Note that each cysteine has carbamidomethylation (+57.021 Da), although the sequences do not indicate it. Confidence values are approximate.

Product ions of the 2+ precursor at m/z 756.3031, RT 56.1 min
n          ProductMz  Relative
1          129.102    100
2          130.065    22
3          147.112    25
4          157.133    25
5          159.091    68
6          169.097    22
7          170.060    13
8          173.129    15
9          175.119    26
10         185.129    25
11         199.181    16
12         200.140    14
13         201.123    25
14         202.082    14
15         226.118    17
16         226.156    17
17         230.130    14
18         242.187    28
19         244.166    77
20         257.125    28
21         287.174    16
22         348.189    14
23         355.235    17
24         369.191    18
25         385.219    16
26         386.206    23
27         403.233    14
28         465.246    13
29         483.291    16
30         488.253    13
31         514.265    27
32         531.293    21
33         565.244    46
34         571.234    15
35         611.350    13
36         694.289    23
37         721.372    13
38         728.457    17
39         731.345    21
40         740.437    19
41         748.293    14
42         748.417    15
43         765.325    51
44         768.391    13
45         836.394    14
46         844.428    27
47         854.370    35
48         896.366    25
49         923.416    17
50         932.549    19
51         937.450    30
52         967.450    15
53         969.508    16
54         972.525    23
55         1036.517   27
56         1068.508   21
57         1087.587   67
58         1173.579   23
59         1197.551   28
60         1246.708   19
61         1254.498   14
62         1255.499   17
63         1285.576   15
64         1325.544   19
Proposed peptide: WAD(-18.01)NFMAEGCGGSK
Confidence: strong, 85%
PTMs: dehydration on D3
Mass error: -3.5 ppm
Share of listed intensity explained: 29%
Bonds covered: 8 of 13
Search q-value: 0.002
From protein: Solute carrier family 35 member F6 (SLC35F6, Q8N357)
Position in protein: 27-40
Marked peaks:
  129.102 y1-H2O
  147.112 y1
  159.091 immonium W
  202.082 GGS internal
  230.130 a2
  348.189 y4
  565.244 y6
  694.289 y7
  748.293 y8-NH3
  765.325 y8
  896.366 y9
  1254.498 y12
  1255.499 y12 M+1
  1325.544 y13

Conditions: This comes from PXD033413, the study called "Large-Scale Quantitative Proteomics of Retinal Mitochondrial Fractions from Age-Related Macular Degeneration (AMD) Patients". Sample from Homo sapiens. Conditions of this sample: material: retinal pigment epithelium, organelle-enriched fraction; clinical group: early AMD (Minnesota Grading System stage 2). The protease here was trypsin. Acquisition instrument: Orbitrap Fusion Lumos.